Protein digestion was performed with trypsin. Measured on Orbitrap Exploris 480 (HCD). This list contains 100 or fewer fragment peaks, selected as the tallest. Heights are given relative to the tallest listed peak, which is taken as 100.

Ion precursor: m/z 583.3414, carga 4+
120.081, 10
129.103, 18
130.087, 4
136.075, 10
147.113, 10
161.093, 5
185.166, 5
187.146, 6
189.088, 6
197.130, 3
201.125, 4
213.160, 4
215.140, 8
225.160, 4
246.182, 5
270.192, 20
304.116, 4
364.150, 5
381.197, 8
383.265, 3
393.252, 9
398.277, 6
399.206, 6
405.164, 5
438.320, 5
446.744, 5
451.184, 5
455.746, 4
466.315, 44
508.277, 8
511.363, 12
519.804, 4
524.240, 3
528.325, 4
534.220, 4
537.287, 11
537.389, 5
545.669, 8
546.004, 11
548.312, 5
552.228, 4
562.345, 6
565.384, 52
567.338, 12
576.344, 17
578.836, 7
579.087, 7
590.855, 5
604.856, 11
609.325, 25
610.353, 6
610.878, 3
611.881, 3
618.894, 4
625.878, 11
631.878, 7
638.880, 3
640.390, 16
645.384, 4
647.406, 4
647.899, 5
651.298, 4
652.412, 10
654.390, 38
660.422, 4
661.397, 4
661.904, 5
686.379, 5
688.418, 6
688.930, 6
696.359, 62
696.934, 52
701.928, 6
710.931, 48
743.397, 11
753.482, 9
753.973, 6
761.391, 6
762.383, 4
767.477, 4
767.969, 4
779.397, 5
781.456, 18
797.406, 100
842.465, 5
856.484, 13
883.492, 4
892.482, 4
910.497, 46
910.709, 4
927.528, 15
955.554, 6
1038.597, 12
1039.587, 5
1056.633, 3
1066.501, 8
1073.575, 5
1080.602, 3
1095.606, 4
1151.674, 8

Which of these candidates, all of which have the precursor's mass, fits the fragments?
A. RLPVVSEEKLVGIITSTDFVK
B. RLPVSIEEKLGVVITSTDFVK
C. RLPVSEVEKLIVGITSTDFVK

A, which is RLPVVSEEKLVGIITSTDFVK.

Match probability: 99%
Peak labels:
* 120.081 = imm(F)
* 129.103 = y1-H2O
* 130.087 = y1-NH3
* 147.113 = y1
* 161.093 = int. TS-CO
* 185.166 = int. LV-CO
* 187.146 = int. IT-CO
* 189.088 = int. TS
* 197.130 = y3++
* 213.160 = int. LV
* 215.140 = int. IT
* 246.182 = y2
* 270.192 = b2
* 304.116 = int. STD
* 364.150 = int. TDF
* 383.265 = int. LVGI
* 393.252 = y3
* 398.277 = int. KLVG
* 399.206 = y7++
* 405.164 = int. TSTD
* 438.320 = a4
* 446.744 = b8-H2O++
* 451.184 = int. STDF
* 466.315 = b4
* 508.277 = y4
* 519.804 = b9++
* 537.389 = a5
* 545.669 = b15+++
* 546.004 = b15+++ isotope
* 565.384 = b5
* 567.338 = b10-H2O++
* 576.344 = b10++
* 578.836 = p-H2O++++
* 579.087 = p-NH3++++
* 609.325 = y5
* 625.878 = b11++
* 645.384 = b12-H2O++
* 652.412 = b6
* 654.390 = b12++
* 696.359 = y6
* 701.928 = b13-H2O++
* 710.931 = b13++
* 767.477 = b14++
* 779.397 = y7-H2O
* 781.456 = b7
* 797.406 = y7
* 883.492 = y16++
* 892.482 = b8-H2O
* 910.497 = b8
* 1038.597 = b9
* 1080.602 = y10
* 1151.674 = b10